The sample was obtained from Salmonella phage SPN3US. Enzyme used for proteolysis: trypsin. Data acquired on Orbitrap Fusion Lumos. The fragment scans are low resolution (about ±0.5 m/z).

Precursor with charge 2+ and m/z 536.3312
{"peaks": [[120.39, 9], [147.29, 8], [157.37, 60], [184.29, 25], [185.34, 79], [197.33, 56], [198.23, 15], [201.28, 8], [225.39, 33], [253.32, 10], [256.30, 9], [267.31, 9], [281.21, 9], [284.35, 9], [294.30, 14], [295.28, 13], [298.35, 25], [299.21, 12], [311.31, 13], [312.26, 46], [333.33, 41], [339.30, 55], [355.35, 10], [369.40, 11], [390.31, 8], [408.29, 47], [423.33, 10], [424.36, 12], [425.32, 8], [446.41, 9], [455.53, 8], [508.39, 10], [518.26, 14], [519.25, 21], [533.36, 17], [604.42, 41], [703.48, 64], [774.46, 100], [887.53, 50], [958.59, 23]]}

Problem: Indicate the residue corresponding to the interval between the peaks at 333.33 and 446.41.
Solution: The spacing of 113.08 matches leucine or isoleucine (L/I), whose residue mass is 113.08.

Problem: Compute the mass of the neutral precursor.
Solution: The neutral mass is 1070.648 Da, from (m/z − 1.00728) × 2.

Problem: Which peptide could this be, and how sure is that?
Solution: LAIAVASIWK
Conf.: 99%
Also possible: none in contention

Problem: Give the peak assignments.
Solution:
774.46 y(7)
185.34 b(2)
703.48 y(6)
157.37 a(2)
887.53 y(8)
604.42 y(5)
333.33 y(2)
298.35 b(3)
958.59 y(9)
533.36 y(4)
369.40 b(4)
446.41 y(3)
147.29 y(1)

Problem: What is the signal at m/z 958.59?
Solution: You are looking at y(9) at m/z 958.59, which corresponds to the last 9 residues (AIAVASIWK), charge 1+.

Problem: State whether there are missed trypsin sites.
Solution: None were missed.

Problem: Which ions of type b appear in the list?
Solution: b2, b3 and b4.